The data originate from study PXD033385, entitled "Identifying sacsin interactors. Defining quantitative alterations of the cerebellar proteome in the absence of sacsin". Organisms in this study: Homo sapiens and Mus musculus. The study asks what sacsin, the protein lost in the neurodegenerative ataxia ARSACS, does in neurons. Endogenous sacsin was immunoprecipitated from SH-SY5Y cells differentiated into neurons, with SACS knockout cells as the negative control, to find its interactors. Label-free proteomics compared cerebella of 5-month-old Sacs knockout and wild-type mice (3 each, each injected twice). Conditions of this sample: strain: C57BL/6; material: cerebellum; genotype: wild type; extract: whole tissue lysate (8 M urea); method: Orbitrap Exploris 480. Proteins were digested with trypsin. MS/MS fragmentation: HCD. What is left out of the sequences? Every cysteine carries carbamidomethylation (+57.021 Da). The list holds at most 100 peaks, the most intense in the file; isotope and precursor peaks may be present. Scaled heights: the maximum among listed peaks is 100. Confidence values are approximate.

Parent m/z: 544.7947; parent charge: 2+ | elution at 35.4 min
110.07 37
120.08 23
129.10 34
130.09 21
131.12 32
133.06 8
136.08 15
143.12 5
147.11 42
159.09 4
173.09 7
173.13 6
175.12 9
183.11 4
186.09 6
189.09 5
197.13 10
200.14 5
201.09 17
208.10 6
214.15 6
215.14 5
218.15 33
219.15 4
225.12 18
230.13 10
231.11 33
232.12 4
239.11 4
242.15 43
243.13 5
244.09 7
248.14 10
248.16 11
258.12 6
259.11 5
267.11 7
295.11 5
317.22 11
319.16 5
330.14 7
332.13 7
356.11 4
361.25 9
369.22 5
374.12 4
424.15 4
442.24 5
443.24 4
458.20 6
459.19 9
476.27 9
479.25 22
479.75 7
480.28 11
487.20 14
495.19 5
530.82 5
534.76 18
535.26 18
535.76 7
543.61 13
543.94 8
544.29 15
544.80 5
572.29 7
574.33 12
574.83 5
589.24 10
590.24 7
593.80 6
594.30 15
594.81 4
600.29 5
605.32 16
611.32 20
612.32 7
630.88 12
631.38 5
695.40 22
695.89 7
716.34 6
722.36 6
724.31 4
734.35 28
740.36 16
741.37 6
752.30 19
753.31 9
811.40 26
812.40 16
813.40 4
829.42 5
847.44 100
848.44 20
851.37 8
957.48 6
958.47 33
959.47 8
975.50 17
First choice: IQLEEDITK
Estimated confidence: 99%
Formula: C47H81N11O18 | Calculated monoisotopic mass: 1087.5761 Da | Precursor error: -1.2 ppm | Matched intensity: 40% | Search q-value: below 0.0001 | Species: Mus musculus | Order not shown by the fragments: none
Marked peaks:
147.11	y1
248.16	y2
361.25	y3
476.27	y4
605.32	y5
734.35	y6
847.44	y7
975.50	y8
242.15	b2
129.10	y1-H2O
130.09	y1-NH3
230.13	y4-NH3 2+
716.34	y6-H2O
829.42	y7-H2O
957.48	y8-H2O
958.47	y8-NH3
479.25	y8-H2O 2+
225.12	b2-NH3
214.15	a2
544.80	parent 2+
356.11	internal EED-H2O
374.12	internal EED
487.20	internal LEED
479.75	y8-H2O 2+ isotope
848.44	y7 isotope
959.47	y8-NH3 isotope
Probably co-isolated: QFAEMYVAK (2+, m/z 543.77): y2 218.15, y3 317.22, y4 480.28, y5 611.32, y6 740.36, y7 811.40